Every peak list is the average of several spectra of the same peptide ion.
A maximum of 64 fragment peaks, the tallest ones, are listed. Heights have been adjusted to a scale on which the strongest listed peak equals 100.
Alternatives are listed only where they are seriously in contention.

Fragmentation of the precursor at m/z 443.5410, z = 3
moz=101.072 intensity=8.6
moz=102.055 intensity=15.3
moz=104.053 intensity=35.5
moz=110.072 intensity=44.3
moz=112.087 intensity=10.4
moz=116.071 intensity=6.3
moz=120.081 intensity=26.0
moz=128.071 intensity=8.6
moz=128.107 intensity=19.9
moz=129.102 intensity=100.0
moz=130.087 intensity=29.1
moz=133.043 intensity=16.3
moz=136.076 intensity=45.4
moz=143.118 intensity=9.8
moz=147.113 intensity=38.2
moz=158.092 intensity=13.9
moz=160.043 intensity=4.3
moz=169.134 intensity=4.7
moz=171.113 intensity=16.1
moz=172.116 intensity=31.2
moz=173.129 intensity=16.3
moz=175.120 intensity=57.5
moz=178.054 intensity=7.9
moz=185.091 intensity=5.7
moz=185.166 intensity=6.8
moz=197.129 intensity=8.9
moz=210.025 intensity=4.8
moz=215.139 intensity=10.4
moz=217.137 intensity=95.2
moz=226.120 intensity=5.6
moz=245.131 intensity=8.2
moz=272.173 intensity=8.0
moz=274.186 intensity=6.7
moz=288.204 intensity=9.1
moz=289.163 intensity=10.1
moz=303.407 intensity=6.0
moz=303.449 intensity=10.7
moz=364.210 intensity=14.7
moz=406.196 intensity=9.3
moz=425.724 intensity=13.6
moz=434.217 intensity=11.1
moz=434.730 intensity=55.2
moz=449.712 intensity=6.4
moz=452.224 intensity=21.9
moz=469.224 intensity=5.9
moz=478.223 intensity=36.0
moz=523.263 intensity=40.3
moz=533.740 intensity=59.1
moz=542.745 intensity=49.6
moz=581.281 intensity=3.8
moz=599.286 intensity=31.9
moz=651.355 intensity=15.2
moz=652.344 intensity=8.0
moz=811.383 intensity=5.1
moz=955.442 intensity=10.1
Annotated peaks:
immonium E	102.06
immonium M	104.05
immonium R-NH3	112.09
immonium C(cam)	133.04
immonium Y	136.08
y1-NH3+	158.09
y1+	175.12
a2+	217.14
b2+	245.13
y2+	289.16
y6++	406.20
y3-H2O+	434.22
y7++	449.71
y3+	452.22
y8++	478.22
y4+	523.26
y9-H2O++	533.74
y9++	542.75
y10++	599.29
y5+	651.36
y6+	811.38
y8+	955.44
Peptide: MIEGSC(+57.02)KAYNR 99%
Modifications: carbamidomethylation on C6 | Theoretical neutral mass: 1327.6013 Da | Share of listed intensity explained: 52% | Source protein: Formate acetyltransferase 1 (pflB, P09373) | Organism: Escherichia coli | Residues the ladder does not order: none

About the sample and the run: The sample was sourced from Escherichia coli. Acquired with HCD fragmentation.